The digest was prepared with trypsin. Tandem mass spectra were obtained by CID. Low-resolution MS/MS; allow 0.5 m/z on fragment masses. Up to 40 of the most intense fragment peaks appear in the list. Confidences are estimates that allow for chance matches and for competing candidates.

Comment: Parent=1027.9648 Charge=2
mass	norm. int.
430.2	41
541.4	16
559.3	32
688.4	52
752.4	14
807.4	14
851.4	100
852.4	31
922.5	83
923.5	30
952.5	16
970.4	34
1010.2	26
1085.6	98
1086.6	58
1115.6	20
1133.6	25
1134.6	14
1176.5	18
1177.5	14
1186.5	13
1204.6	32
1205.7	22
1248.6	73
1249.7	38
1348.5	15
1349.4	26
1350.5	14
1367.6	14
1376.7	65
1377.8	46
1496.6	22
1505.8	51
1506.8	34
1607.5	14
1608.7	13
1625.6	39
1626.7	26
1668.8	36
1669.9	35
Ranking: {"AESVYEQYYAYEEPVSK": "99%"}
Molecular formula: C94H131N19O33; Monoisotopic mass: 2053.9157 Da; Error: -0.3 ppm; Bonds covered: 10 of 16; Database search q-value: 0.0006; Protein's organism: Butyrivibrio fibrisolvens; Neutral mass: 2053.915 Da; Order not shown by the fragments: A1-V4, P14-K17
Peaks accounted for: 430.2 is y4 | 559.3 is y5 | 688.4 is y6 | 851.4 is y7 | 922.5 is y8 | 1085.6 is y9 | 1248.6 is y10 | 1376.7 is y11 | 1505.8 is y12 | 1668.8 is y13 | 807.4 is b7 | 970.4 is b8 | 1133.6 is b9 | 1204.6 is b10 | 1367.6 is b11 | 1496.6 is b12 | 1625.6 is b13 | 541.4 is y5-H2O | 952.5 is b8-H2O | 1115.6 is b9-H2O | 1186.5 is b10-H2O | 1607.5 is b13-H2O | 1176.5 is a10 | 852.4 is y7 M+1 | 923.5 is y8 M+1 | 1086.6 is y9 M+1 | 1134.6 is b9 M+1 | 1205.7 is b10 M+1 | 1249.7 is y10 M+1 | 1377.8 is y11 M+1 | 1506.8 is y12 M+1 | 1626.7 is b13 M+1 | 1669.9 is y13 M+1